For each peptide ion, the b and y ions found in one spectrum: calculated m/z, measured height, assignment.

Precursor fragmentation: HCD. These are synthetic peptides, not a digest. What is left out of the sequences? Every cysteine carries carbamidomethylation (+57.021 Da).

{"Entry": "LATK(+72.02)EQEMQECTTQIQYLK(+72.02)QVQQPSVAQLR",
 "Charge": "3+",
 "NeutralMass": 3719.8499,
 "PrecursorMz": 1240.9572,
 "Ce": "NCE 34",
 "peaks": [[175.12, 122, "y1+"], [288.20, 74, "y2+"], [416.26, 55, "y3+"], [487.30, 208, "y4+"], [586.37, 40, "y5+"], [615.33, 45, "b5+"], [673.40, 64, "y6+"], [770.45, 1000, "y7+"], [872.44, 78, "b7+"], [898.51, 324, "y8+"], [1003.48, 50, "b8+"], [1026.57, 475, "y9+"], [1125.64, 249, "y10+"], [1131.54, 49, "b9+"], [1253.70, 241, "y11+"], [1260.58, 59, "b10+"], [1453.81, 174, "y12+"], [1566.90, 74, "y13+"], [1729.96, 63, "y14+"]]}

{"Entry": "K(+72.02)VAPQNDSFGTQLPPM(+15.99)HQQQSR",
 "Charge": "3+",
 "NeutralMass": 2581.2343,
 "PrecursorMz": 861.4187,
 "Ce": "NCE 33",
 "peaks": [[175.12, 257, "y1+"], [300.19, 462, "b2+"], [371.23, 440, "b3+"], [390.21, 62, "y3+"], [514.24, 74, "y8++"], [518.27, 71, "y4+"], [562.77, 453, "y9++"], [619.31, 49, "y10++"], [646.33, 141, "y5+"], [783.39, 146, "y6+"], [835.91, 103, "y14++"], [993.96, 96, "y17++"], [1027.47, 143, "y8+"], [1106.51, 244, "y19++"], [1124.53, 1000, "y9+"], [1142.03, 63, "y20++"], [1523.74, 61, "y13+"]]}

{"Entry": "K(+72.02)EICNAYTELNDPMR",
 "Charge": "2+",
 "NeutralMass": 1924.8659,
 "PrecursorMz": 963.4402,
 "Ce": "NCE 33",
 "peaks": [[175.12, 118, "y1+"], [330.17, 511, "b2+"], [403.21, 1000, "y3+"], [443.25, 225, "b3+"], [518.24, 57, "y4+"], [632.28, 83, "y5+"], [745.37, 146, "y6+"], [874.41, 105, "y7+"], [975.46, 320, "y8+"], [1138.52, 409, "y9+"], [1209.56, 220, "y10+"], [1323.60, 226, "y11+"]]}

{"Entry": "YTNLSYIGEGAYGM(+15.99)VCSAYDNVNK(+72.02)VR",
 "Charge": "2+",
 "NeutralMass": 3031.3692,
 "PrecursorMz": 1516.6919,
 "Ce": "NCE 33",
 "peaks": [[175.12, 499, "y1+"], [274.19, 223, "y2+"], [379.16, 417, "b3+"], [474.30, 230, "y3+"], [492.25, 214, "b4+"], [588.35, 530, "y4+"], [687.41, 177, "y5+"], [742.34, 344, "b6+"], [801.46, 1000, "y6+"], [855.42, 182, "b7+"], [916.48, 519, "y7+"], [1079.55, 591, "y8+"], [1098.51, 173, "b10+"], [1150.59, 264, "y9+"], [1237.62, 433, "y10+"]]}

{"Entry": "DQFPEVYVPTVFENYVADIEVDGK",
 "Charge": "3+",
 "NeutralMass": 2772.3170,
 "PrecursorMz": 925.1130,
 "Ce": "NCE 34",
 "peaks": [[147.11, 53, "y1+"], [204.13, 269, "y2+"], [244.09, 1000, "b2+"], [319.16, 335, "y3+"], [388.20, 24, "y7++"], [391.16, 335, "b3+"], [418.23, 230, "y4+"], [473.25, 71, "y9++"], [488.21, 49, "b4+"], [547.27, 231, "y5+"], [617.26, 37, "b5+"], [660.36, 215, "y6+"], [716.33, 139, "b6+"], [775.38, 319, "y7+"], [846.42, 662, "y8+"], [879.39, 129, "b7+"], [898.44, 20, "y16++"], [945.49, 433, "y9+"], [978.46, 166, "b8+"], [1108.55, 130, "y10+"], [1222.59, 193, "y11+"], [1275.63, 94, "b11+"], [1351.64, 113, "y12+"], [1498.71, 129, "y13+"], [1698.82, 21, "y15+"], [1795.87, 91, "y16+"]]}

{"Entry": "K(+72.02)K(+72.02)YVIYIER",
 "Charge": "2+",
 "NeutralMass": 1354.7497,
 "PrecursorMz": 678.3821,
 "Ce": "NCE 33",
 "peaks": [[175.12, 451, "y1+"], [304.16, 55, "y2+"], [401.24, 271, "b2+"], [417.25, 45, "y3+"], [564.30, 187, "b3+"], [580.31, 203, "y4+"], [663.37, 54, "b4+"], [693.39, 272, "y5+"], [792.46, 340, "y6+"], [939.52, 13, "b6+"], [955.52, 1000, "y7+"], [1155.64, 207, "y8+"]]}

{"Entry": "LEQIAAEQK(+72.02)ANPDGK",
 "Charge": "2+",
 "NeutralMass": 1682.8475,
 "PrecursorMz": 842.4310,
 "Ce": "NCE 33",
 "peaks": [[147.11, 92, "y1+"], [204.13, 245, "y2+"], [243.13, 712, "b2+"], [319.16, 81, "y3+"], [371.19, 431, "b3+"], [416.21, 1000, "y4+"], [465.24, 104, "y8++"], [530.26, 511, "y5+"], [555.31, 49, "b5+"], [601.29, 429, "y6+"], [801.41, 224, "y7+"], [929.47, 101, "y8+"], [1058.51, 230, "y9+"], [1129.55, 411, "y10+"], [1200.59, 426, "y11+"], [1313.67, 78, "y12+"]]}

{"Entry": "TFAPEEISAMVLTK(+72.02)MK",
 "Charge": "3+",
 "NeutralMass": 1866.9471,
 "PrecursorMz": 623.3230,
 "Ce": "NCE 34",
 "peaks": [[147.11, 220, "y1+"], [249.12, 438, "b2+"], [278.15, 170, "y2+"], [320.16, 99, "b3+"], [478.27, 412, "y3+"], [497.28, 45, "y8++"], [546.26, 61, "b5+"], [579.32, 776, "y4+"], [675.30, 245, "b6+"], [692.40, 1000, "y5+"], [788.38, 82, "b7+"], [791.47, 537, "y6+"], [875.41, 54, "b8+"], [922.51, 277, "y7+"], [946.45, 95, "b9+"], [993.55, 152, "y8+"], [1077.49, 49, "b10+"], [1080.58, 261, "y9+"]]}

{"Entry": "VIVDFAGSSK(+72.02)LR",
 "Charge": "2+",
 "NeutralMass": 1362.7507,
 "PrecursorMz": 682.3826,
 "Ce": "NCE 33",
 "peaks": [[175.12, 348, "y1+"], [213.16, 893, "b2+"], [288.20, 51, "y2+"], [312.23, 46, "b3+"], [427.26, 92, "b4+"], [488.32, 42, "y3+"], [574.32, 15, "b5+"], [575.35, 81, "y4+"], [645.36, 18, "b6+"], [662.38, 158, "y5+"], [702.38, 26, "b7+"], [719.40, 929, "y6+"], [790.44, 746, "y7+"], [937.51, 585, "y8+"], [1052.54, 916, "y9+"], [1151.61, 1000, "y10+"], [1264.69, 36, "y11+"]]}

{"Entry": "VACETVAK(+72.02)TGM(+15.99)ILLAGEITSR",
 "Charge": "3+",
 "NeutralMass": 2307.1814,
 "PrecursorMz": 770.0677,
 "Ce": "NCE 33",
 "peaks": [[171.11, 102, "b2+"], [175.12, 388, "y1+"], [476.28, 160, "y4+"], [605.33, 116, "y5+"], [610.34, 139, "y11++"], [662.35, 553, "y6+"], [733.38, 721, "y7+"], [846.47, 1000, "y8+"], [959.55, 811, "y9+"], [1219.67, 90, "y11+"]]}

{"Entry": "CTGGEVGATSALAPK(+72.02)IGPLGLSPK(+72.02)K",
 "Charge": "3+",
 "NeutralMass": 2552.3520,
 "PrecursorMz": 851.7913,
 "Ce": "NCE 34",
 "peaks": [[147.11, 88, "y1+"], [319.11, 81, "b3+"], [347.23, 120, "y2+"], [376.13, 20, "b4+"], [444.28, 859, "y3+"], [456.28, 45, "y8++"], [531.31, 367, "y4+"], [641.39, 30, "y11++"], [644.40, 67, "y5+"], [661.26, 99, "b7+"], [689.92, 434, "y12++"], [701.42, 318, "y6+"], [725.44, 41, "y13++"], [814.50, 54, "y7+"], [911.54, 355, "y17++"], [911.56, 355, "y8+"], [968.58, 1000, "y9+"], [1081.66, 503, "y10+"], [1281.78, 102, "y11+"], [1378.83, 958, "y12+"], [1449.87, 104, "y13+"]]}